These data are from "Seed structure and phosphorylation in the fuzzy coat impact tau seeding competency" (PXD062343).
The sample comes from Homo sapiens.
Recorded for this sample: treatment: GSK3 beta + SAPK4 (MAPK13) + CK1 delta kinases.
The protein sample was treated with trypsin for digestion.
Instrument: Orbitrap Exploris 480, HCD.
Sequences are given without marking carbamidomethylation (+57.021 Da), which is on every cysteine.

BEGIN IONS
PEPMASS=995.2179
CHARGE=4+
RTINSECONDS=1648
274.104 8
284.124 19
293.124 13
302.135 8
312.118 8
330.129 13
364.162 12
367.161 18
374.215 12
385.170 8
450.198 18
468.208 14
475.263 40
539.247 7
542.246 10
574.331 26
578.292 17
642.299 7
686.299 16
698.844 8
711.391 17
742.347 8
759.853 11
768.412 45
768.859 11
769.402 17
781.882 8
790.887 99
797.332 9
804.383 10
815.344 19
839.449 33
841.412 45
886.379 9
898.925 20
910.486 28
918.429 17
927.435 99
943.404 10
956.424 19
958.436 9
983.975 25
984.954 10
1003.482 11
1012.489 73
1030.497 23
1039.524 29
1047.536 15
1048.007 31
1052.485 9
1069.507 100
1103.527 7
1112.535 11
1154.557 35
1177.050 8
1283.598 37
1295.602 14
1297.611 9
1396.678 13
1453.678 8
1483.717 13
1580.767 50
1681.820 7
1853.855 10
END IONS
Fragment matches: none made
Proposed peptide: not identified
Neutral mass: 3976.842 Da